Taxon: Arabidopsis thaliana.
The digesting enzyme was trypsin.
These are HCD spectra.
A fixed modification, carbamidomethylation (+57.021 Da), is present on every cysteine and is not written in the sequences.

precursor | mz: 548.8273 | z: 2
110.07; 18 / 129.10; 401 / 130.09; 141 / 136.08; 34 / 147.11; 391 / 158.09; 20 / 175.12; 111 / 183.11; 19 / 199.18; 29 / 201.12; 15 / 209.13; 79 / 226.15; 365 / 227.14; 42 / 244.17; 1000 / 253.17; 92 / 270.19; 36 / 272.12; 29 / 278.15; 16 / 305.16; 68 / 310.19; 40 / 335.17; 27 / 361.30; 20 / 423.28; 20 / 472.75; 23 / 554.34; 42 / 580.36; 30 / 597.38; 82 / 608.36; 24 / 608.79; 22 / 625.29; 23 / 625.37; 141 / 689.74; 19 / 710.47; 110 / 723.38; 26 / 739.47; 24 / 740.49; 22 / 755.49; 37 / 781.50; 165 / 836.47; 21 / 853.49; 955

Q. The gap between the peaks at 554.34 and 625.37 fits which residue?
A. Measured gap 71.03 versus residue mass 71.04: a match to alanine (A).

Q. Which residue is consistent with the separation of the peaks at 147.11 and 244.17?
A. The interval measures 97.06 and matches proline (P), residue mass 97.05.

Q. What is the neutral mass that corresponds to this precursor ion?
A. The value is 1095.640 Da, the product of (m/z − 1.00728) and 2.

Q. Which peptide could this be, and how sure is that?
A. IRGINAIDPK (prob. 99%)

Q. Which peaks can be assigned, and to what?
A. {"147.11": "y1+", "244.17": "y2+", "270.19": "b2+", "554.34": "b5+", "625.37": "b6+", "853.49": "b8+", "129.10": "y1-H2O+", "130.09": "y1-NH3+", "226.15": "y2-H2O+", "227.14": "y2-NH3+", "253.17": "b2-NH3+", "310.19": "b3-NH3+", "608.36": "b6-NH3+", "597.38": "a6+"}

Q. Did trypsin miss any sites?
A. 1 missed: after R2.